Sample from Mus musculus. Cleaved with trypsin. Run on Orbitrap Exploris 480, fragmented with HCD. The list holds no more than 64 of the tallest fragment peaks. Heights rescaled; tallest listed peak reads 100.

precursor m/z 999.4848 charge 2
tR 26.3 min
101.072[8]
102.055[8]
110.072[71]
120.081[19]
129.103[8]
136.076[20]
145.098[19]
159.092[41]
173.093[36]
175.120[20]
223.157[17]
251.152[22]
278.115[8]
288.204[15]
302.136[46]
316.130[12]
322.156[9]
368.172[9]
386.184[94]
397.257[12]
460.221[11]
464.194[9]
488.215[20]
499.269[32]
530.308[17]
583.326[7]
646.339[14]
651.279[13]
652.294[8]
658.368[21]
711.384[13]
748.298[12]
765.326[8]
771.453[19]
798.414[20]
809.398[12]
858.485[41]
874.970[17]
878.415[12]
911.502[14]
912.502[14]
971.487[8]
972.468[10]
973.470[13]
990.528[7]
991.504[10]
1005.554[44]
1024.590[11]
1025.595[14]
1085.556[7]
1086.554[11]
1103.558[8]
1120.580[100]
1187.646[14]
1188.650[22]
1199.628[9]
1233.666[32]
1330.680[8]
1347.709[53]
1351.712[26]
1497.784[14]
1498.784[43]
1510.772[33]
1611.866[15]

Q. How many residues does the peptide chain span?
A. It contains 16 residues.

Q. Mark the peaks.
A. y1 +R = 175.120; y2 +L = 288.204; y4 +NQ = 530.308; y5 +Q = 658.368; y6 +L = 771.453; y7 +S = 858.485; y8 +F = 1005.554; y9 +D = 1120.580; y10 +I = 1233.666; y11 +N = 1347.709; y12 +Y = 1510.772; b2 +TA = 173.093; b3 +E = 302.136; b4 +W = 488.215; b5 +Y = 651.279; b6 +N = 765.326; b7 +I = 878.415; y9-17 = 1103.558; y11-17 = 1330.680; b6-17 = 748.298; a2 = 145.098; a4 = 460.221; int YN = 278.115; int EW = 316.130; int WYN = 464.194; immonium Q = 101.072; immonium E = 102.055; immonium F = 120.081; immonium Y = 136.076; immonium W = 159.092

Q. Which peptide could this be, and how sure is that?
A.
1. TAEWYNIDFSLQNQLR (90%)

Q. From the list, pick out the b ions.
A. b2, b3, b4, b5, b6 and b7.

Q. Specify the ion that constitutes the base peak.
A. You are looking at y9 at m/z 1120.580, which corresponds to the last 9 residues (DFSLQNQLR), charge 1+.

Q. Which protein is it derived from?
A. Protein flightless-1 homolog (Flii, Q9JJ28), residues 386 to 401.